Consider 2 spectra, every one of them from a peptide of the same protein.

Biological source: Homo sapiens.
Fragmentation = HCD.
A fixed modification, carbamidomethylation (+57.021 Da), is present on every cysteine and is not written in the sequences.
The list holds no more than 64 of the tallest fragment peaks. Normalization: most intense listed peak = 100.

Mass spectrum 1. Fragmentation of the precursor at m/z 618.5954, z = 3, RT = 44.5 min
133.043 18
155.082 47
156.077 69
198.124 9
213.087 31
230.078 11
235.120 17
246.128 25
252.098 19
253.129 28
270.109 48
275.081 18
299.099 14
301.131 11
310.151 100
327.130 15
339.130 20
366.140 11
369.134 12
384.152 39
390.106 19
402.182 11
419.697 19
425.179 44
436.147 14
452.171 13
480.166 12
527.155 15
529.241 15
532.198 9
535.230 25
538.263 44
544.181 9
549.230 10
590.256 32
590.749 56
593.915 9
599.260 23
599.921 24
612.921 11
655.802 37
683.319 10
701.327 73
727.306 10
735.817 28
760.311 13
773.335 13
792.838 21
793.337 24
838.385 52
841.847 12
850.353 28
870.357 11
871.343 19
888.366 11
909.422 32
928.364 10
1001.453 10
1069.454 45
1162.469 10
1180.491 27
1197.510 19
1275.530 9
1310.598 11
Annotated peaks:
C(cam) immonium 133.043
b2 155.082
y1 156.077
internal PD 213.087
internal DN 230.078
y2-H2O 235.120
b3-H2O 252.098
y2 253.129
b3 270.109
internal NC 275.081
internal HY 301.131
y3 310.151
internal PDN 327.130
b4-H2O 366.140
internal CAH 369.134
b4 384.152
internal DNC 390.106
internal CIQ 402.182
y7(2+) 419.697
y4 425.179
b5-NH3 527.155
internal HYID 529.241
internal CAHY 532.198
y9(2+) 535.230
y5 538.263
b5 544.181
y10-H2O(2+) 590.256
y10-NH3(2+) 590.749
y10(2+) 599.260
prec-NH3(3+) 612.921
y11(2+) 655.802
y6-H2O 683.319
y6 701.327
y12-NH3(2+) 727.306
y12(2+) 735.817
y13(2+) 792.838
y13(2+) iso1 793.337
y7 838.385
y14-NH3(2+) 841.847
y14(2+) 850.353
y8 909.422
y9 1069.454
y10-NH3 1180.491
y10 1197.510
y11 1310.598
Best match: GPDNCIQCAHYIDGPH, 99%

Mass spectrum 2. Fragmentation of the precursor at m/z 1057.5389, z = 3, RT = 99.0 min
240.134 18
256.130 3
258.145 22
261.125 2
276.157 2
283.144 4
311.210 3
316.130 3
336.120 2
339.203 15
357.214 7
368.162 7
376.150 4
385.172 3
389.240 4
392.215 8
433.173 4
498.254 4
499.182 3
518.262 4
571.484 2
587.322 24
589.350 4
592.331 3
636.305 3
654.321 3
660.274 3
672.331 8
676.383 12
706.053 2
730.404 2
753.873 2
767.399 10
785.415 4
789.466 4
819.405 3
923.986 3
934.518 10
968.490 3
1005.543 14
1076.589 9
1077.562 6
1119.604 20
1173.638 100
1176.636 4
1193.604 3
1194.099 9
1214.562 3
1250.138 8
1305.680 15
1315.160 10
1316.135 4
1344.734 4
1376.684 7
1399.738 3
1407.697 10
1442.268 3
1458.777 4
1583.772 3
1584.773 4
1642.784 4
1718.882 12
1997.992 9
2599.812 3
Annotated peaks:
b3-H2O 240.134
internal PAS 256.130
b3 258.145
internal LM[Oxidation] 261.125
y2 276.157
internal WE 316.130
internal YDG 336.120
b4-H2O 339.203
b4 357.214
internal PYD 376.150
internal PASE 385.172
y3 389.240
internal PYDG 433.173
internal PASEI 498.254
y11(2+) 587.322
y5 589.350
b6-H2O 654.321
b6 672.331
y6 676.383
b7-H2O 767.399
b7 785.415
y7 789.466
y17(2+) 923.986
y9 1005.543
y10 1076.589
y11 1173.638
y22(2+) 1193.604
y23(2+) 1250.138
y24-H2O(2+) 1305.680
y25(2+) 1407.697
y14 1458.777
y16 1718.882
b18 1997.992
Best match: GVTVWELM[Oxidation]TFGSKPYDGIPASEISSILEK, 99%

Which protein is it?
Epidermal growth factor receptor (EGFR, P00533).

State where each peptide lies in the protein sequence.
GPDNCIQCAHYIDGPH (575-590), GVTVWELMTFGSKPYDGIPASEISSILEK (901-929).

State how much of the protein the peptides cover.
The peptides include 45 of the 1210 residues of the protein (4%).